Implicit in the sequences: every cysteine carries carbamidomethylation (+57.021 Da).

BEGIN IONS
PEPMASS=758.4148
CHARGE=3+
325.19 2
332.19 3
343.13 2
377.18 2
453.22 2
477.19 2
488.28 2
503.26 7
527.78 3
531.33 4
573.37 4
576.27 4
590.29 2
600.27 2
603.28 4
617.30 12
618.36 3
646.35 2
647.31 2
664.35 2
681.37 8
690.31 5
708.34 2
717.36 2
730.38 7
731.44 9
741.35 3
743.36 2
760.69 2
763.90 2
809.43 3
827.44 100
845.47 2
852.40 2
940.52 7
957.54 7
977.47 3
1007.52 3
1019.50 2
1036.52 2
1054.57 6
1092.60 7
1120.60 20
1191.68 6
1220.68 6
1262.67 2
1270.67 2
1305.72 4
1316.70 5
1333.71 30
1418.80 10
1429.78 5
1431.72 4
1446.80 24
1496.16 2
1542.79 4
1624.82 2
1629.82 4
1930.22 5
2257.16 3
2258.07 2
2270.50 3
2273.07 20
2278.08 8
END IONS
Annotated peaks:
mz,ion
325.19,internal-NLP
332.19,y(3)
343.13,internal-NGNG
377.18,internal-YVN
477.19,internal-SPEY
503.26,y(5)
527.78,y(10)²⁺
573.37,b(5)
600.27,y(6)-NH3
603.28,internal-PEYVN
617.30,y(6)
730.38,y(7)
731.44,b(7)
827.44,y(8)
940.52,y(9)
957.54,b(9)
1007.52,y(19)-H2O²⁺
1054.57,y(10)
1092.60,a(10)
1120.60,b(10)
1305.72,a(12)
1316.70,y(12)
1333.71,b(12)
1418.80,a(13)
1429.78,b(13)-NH3
1446.80,b(13)
1542.79,y(14)
1629.82,y(15)
Candidates, best first:
* LKAFLASPEYVNLPINGNGKQ - 0.99
Modifications: none; Calculated monoisotopic mass: 2272.2216 Da; Precursor error: +0.4 ppm; Explained intensity: 71%; Cleavages seen: 12 of 20; Protein match: Glutathione S-transferase P (GSTP1, P09211); Protein positions: 190-210; Organism: Homo sapiens; Precursor neutral mass: 2272.223 Da; Residues the ladder does not order: L1-L5, P8-E9, G17-N18, G19-Q21

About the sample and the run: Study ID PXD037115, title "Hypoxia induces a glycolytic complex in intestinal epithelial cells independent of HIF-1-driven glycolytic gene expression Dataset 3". The sample under study is from Homo sapiens. Sample details: strain: Caco-2; material: cells. Enzyme: trypsin. The instrument in this experiment was Q Exactive. Fragment m/z values are singly charged equivalents where a charge could be assigned, and as recorded otherwise.